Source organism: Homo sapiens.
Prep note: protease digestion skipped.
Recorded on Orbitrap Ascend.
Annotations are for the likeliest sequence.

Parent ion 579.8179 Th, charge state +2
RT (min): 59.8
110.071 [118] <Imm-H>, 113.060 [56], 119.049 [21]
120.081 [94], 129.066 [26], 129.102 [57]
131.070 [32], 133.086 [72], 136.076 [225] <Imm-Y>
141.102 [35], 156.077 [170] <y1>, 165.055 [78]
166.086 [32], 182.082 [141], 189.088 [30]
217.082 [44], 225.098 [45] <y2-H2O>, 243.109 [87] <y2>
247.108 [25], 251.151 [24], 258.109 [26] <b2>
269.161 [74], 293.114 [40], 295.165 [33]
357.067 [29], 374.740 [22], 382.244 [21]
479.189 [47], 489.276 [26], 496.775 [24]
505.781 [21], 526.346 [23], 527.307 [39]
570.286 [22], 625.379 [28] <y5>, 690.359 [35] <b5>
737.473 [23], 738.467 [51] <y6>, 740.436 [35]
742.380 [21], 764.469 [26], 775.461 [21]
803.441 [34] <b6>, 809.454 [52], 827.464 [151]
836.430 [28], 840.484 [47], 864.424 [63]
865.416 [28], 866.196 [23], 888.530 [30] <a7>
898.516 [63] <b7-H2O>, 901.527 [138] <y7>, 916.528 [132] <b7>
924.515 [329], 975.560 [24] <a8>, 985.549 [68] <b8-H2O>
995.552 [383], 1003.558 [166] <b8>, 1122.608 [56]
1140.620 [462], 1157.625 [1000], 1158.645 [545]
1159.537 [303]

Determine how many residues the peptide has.
The peptide has 9 residues.

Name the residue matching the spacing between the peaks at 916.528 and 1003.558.
Observed 87.030, residue mass 87.032, matched to serine (S).

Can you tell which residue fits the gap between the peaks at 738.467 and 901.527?
The difference is 163.060, which corresponds to tyrosine (Y), residue mass 163.063.

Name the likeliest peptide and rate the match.
- EQYLRIISH, very strong